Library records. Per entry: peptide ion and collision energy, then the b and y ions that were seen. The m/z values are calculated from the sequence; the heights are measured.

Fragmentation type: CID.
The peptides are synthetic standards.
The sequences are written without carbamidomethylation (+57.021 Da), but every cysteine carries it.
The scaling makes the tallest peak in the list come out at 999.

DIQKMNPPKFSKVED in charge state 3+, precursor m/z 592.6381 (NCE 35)
229.118 154 b2
243.140 19 b4++
263.087 96 y2
357.177 115 b3
362.156 38 y3
414.208 38 b7++
426.727 58 y7++
462.734 58 b8++
475.253 77 y8++
485.272 135 b4
490.251 77 y4
523.779 672 y9++
526.781 173 b9++
577.283 346 y5
580.801 461 y10++
600.316 58 b10++
616.312 96 b5
643.832 115 b11++
646.321 557 y11++
707.879 615 b12++
710.369 999 y12++
724.351 192 y6
730.355 346 b6
757.413 500 b13++
774.398 500 y13++
821.935 77 b14++
827.408 77 b7
830.940 115 y14++
852.446 58 y7
924.461 38 b8
949.499 96 y8
1046.552 96 y9

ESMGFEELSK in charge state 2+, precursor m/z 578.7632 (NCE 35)
217.082 20 b2
234.145 120 y2
347.229 90 y3
348.122 30 b3
405.144 20 b4
470.726 410 y8++
476.271 260 y4
514.242 20 y9++
552.212 40 b5
605.314 999 y5
681.255 20 b6
752.383 210 y6
809.404 430 y7
810.297 150 b7
923.382 20 b8
940.444 90 y8
1010.414 20 b9
1027.476 10 y9

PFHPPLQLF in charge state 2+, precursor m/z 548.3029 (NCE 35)
166.086 40 y1
245.128 10 b2
279.170 120 y2
382.187 170 b3
407.229 30 y3
409.221 200 b7++
465.763 999 b8++
479.240 30 b4
499.777 20 y8++
520.313 90 y4
617.366 40 y5
689.377 60 b6
714.419 220 y6
817.436 360 b7
851.477 10 y7
930.520 170 b8

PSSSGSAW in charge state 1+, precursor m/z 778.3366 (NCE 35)
272.124 53 b3
276.134 53 y2
359.156 105 b4
363.166 88 y3
416.178 105 b5
420.188 35 y4
503.210 386 b6
507.220 175 y5
574.247 999 b7
594.252 298 y6
681.284 140 y7

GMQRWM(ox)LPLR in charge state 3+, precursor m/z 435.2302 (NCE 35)
189.069 50 b2
237.118 10 b4++
385.256 100 y3
403.675 70 b6++
416.231 40 y6++
460.217 60 b7++
494.281 70 y7++
498.340 60 y4
558.311 999 y8++
645.375 20 y5

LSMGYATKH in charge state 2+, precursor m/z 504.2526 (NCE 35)
156.077 402 y1
201.123 126 b2
228.632 11 y4++
284.172 46 y2
310.164 23 y5++
332.164 23 b3
338.674 46 y6++
385.219 80 y3
389.185 69 b4
404.195 999 y7++
426.718 230 b8++
447.711 735 y8++
456.257 241 y4
552.249 57 b5
619.320 207 y5
623.286 69 b6
676.341 482 y6
724.333 57 b7
807.382 356 y7
852.428 425 b8
894.414 115 y8

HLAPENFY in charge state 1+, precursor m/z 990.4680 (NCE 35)
322.187 20 b3
329.150 10 y2
419.240 10 b4
443.193 60 y3
548.283 40 b5
572.235 10 y4
662.326 80 b6
669.288 999 y5
740.325 659 y6
809.394 380 b7
853.409 40 y7

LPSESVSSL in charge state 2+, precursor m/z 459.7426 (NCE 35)
132.102 80 y1
211.144 400 b2
219.134 320 y2
306.166 520 y3
405.234 80 y4
427.219 200 b4
514.251 120 b5
613.319 999 b6
700.351 560 b7
708.341 480 y7
787.383 799 b8
805.394 200 y8

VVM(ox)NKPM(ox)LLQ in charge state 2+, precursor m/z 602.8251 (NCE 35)
199.144 40 b2
260.160 290 y2
343.189 20 b6++
346.180 80 b3
373.245 170 y3
416.706 30 b7++
460.222 60 b4
473.248 190 b8++
503.757 370 y8++
520.280 120 y4
529.790 529 b9++
553.291 180 y9++
588.317 130 b5
617.333 270 y5
685.370 20 b6
745.428 340 y6
832.406 100 b7
859.471 300 y7
945.490 340 b8
1006.506 170 y8
1058.574 999 b9

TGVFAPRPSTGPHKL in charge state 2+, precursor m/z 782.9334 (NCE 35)
258.145 10 b3
405.213 20 b4
413.732 10 b8++
476.250 70 b5
496.785 60 y9++
536.283 40 b11++
545.312 539 y10++
573.303 20 b6
580.830 170 y11++
653.339 30 b13++
654.365 90 y12++
703.899 40 y13++
732.410 20 y14++
739.410 10 y7
992.564 130 y9
1071.558 20 b11
1089.616 999 y10
1160.653 80 y11
1307.722 20 y12

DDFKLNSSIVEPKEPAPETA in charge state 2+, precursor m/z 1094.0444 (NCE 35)
417.198 110 y4
488.235 20 y5
506.225 20 b4
585.288 170 y6
619.309 50 b5
714.330 40 y7
733.352 40 b6
801.904 20 b14++
820.384 30 b7
842.425 30 y8
850.430 70 b15++
885.949 30 b16++
905.483 50 y17++
907.416 30 b8
934.475 30 b17++
939.478 999 y9
979.017 569 y18++
998.997 80 b18++
1020.500 70 b9
1036.531 150 y19++
1049.521 70 b19++
1068.521 210 y10
1119.568 80 b10
1167.589 260 y11
1248.611 370 b11
1280.673 70 y12
1345.663 10 b12
1367.705 70 y13
1454.737 70 y14
1473.758 40 b13
1568.780 110 y15
1602.801 120 b14
1681.864 70 y16
1770.891 170 b16

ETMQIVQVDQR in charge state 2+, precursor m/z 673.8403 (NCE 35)
303.178 280 y2
362.138 30 b3
372.704 40 y6++
418.204 400 y3
429.246 20 y7++
490.197 160 b4
493.275 60 y8++
517.273 420 y4
558.795 350 y9++
603.281 280 b5
609.319 140 y10++
645.331 999 y5
702.349 190 b6
744.400 899 y6
830.408 130 b7
857.484 420 y7
929.476 410 b8
985.543 110 y8
1044.503 90 b9
1116.583 30 y9
1172.562 50 b10

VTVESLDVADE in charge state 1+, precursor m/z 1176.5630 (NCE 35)
429.234 57 b4
516.266 71 b5
548.220 29 y5
629.350 128 b6
661.304 86 y6
744.377 542 b7
748.336 128 y7
843.446 899 b8
877.379 143 y8
914.483 928 b9
976.447 86 y9
1029.510 999 b10